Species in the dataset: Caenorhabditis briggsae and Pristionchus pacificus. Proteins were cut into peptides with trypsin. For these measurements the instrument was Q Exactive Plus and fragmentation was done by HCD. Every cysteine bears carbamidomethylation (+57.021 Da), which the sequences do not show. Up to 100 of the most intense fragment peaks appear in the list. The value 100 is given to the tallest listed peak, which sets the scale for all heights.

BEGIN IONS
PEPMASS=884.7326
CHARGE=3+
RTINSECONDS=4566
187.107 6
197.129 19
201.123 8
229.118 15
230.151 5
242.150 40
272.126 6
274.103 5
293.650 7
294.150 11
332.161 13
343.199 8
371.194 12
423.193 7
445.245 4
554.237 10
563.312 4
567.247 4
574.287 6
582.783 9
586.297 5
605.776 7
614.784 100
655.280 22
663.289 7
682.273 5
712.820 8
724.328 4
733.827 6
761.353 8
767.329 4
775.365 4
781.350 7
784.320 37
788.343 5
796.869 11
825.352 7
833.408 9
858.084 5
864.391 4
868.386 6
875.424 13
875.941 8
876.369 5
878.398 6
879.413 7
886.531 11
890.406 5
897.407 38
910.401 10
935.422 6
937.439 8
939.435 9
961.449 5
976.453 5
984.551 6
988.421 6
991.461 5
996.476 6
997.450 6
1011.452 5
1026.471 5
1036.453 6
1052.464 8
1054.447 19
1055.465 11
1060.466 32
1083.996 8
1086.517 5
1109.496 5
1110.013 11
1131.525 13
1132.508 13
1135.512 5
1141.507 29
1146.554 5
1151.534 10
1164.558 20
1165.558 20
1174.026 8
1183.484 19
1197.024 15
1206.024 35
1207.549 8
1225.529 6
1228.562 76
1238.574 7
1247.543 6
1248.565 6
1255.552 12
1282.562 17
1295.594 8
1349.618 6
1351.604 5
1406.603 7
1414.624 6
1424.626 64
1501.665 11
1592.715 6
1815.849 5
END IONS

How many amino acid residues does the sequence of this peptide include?
Its length is 25 residues.

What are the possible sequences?
AAVEN[Deamidated]GASHVDVSGEPAYLETMEM[Oxidation]K
Estimated confidence: almost certain
Lower-ranked matches: none found

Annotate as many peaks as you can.
187.107	internal VS
201.123	internal VE-CO
229.118	internal VE
230.151	y2-CH4SO
242.150	b3
274.103	internal SGE
294.150	y2
332.161	internal PAY
343.199	a4
371.194	b4
423.193	y3
445.245	internal PAYL
554.237	y4
574.287	internal PAYLE
582.783	y10-CH4SO++
605.776	y10-H2O++
614.784	y10++
655.280	y5
712.820	b15++
761.353	b16++
784.320	y6
788.343	b17-NH3++
796.869	b17++
833.408	y7-CH4SO
878.398	b18++
879.413	y7-H2O
897.407	y7
937.439	b10
976.453	y17++
996.476	y8-CH4SO
1011.452	y18-NH3++
1052.464	b11
1055.465	y19++
1060.466	y8
1083.996	y20++
1131.525	y9
1132.508	y21-H2O++
1141.507	y21++
1151.534	b12
1164.558	y10-CH4SO
1165.558	y10-CH4SO iso1
1174.026	y22-CH4SO++
1197.024	y22-H2O++
1206.024	y22++
1228.562	y10
1238.574	b13
1255.552	y23++
1282.562	y24-NH3++
1295.594	b14
1406.603	b15-H2O
1414.624	y12
1424.626	b15
1501.665	y13
1592.715	b17

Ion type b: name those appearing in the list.
b3, b4, b10, b11, b12, b13, b14, b15, b16, b17 and b18.